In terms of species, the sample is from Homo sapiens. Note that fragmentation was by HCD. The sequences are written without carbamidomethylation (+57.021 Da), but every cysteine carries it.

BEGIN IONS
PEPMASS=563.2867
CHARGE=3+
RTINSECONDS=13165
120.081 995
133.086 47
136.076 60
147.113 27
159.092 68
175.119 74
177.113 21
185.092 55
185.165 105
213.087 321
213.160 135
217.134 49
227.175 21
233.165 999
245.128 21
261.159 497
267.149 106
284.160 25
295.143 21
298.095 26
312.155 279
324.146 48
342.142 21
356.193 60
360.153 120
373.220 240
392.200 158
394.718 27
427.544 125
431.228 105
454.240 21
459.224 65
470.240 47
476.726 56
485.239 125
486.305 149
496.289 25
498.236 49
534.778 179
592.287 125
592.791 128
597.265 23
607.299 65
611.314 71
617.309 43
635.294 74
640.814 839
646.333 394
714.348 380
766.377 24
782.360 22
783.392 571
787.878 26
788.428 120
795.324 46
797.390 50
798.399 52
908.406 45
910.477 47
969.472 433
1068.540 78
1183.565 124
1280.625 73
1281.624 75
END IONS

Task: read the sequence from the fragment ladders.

With m/z 563.2867 and charge 3+, the precursor has a neutral mass of 1686.838 Da.

Beginning at water plus a proton (19.018), read the y ions from the C-terminus:
y1 175.119: +156.101 = R
y3 373.220: +198.101 = a gap (could be P + T, in either order)
y4 486.305: +113.085 = L/I
y5 646.333: +160.028 = C(+57.02)
y6 783.392: +137.059 = H
y7 969.472: +186.080 = W
y8 1068.540: +99.068 = V
y9 1183.565: +115.025 = D
y10 1280.625: +97.060 = P
Last y ion to whole peptide (MH+): 407.22 = a stretch of undetermined residues

These singly charged ions give only part of the sequence: <407.22>PDVWHCL<198.101>R. Read L as L or I.

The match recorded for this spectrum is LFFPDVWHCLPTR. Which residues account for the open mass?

Gap 407.22 -> LFF (407.221)
Gap 198.101 -> PT (198.100)
Peptide mass: 1686.834 Da (calculated).

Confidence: 99%
Explained peaks:
- 120.081: imm. F
- 159.092: imm. W
- 175.119: y1
- 185.092: PD-CO internal
- 213.087: PD internal
- 217.134: FP-CO internal
- 233.165: a2
- 245.128: FP internal
- 261.159: b2
- 267.149: FF-CO internal
- 295.143: FF internal
- 298.095: HC internal
- 312.155: PDV internal
- 324.146: WH internal
- 356.193: y3-NH3
- 360.153: FPD internal
- 373.220: y3
- 392.200: y6^2+
- 427.544: y10^3+
- 459.224: FPDV internal
- 476.726: y7-NH3^2+
- 485.239: y7^2+
- 486.305: y4
- 498.236: PDVW internal
- 534.778: y8^2+
- 592.287: y9^2+
- 592.791: y9^2+ isotope
- 635.294: PDVWH internal
- 640.814: y10^2+
- 646.333: y5
- 714.348: y11^2+
- 783.392: y6
- 787.878: y12^2+
- 795.324: PDVWHC internal
- 969.472: y7
- 1068.540: y8
- 1183.565: y9
- 1280.625: y10
- 1281.624: y10 isotope